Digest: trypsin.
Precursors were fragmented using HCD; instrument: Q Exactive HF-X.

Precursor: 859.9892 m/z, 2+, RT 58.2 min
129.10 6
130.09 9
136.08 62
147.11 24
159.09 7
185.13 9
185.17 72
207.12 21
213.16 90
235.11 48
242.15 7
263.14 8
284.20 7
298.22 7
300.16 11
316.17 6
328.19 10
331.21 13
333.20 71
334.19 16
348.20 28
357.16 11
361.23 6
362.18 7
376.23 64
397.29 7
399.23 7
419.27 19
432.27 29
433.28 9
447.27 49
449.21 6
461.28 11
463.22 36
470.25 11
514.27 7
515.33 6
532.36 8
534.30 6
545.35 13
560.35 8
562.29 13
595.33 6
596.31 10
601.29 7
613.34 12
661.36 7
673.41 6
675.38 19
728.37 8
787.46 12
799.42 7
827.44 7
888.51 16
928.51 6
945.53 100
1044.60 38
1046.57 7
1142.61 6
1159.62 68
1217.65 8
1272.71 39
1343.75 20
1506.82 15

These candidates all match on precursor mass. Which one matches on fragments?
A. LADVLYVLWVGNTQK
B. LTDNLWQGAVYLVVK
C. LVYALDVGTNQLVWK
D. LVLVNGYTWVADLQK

Answer: C

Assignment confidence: 0.99
Ions assigned:
  147.11 y_1
  333.20 y_2
  432.27 y_3
  545.35 y_4
  673.41 y_5
  787.46 y_6
  888.51 y_7
  945.53 y_8
  1044.60 y_9
  1159.62 y_10
  1272.71 y_11
  1343.75 y_12
  1506.82 y_13
  213.16 b_2
  376.23 b_3
  447.27 b_4
  560.35 b_5
  675.38 b_6
  1046.57 b_10
  129.10 y_1-H2O
  130.09 y_1-NH3
  316.17 y_2-NH3
  185.17 a_2
  419.27 a_4
  532.36 a_5
  185.13 int. AL
  207.12 int. YA-CO
  235.11 int. YA
  242.15 int. QL
  263.14 int. VY
  300.16 int. ALD
  328.19 int. LDV
  348.20 int. YAL
  399.23 int. ALDV
  463.22 int. YALD
  136.08 immonium Y
  159.09 immonium W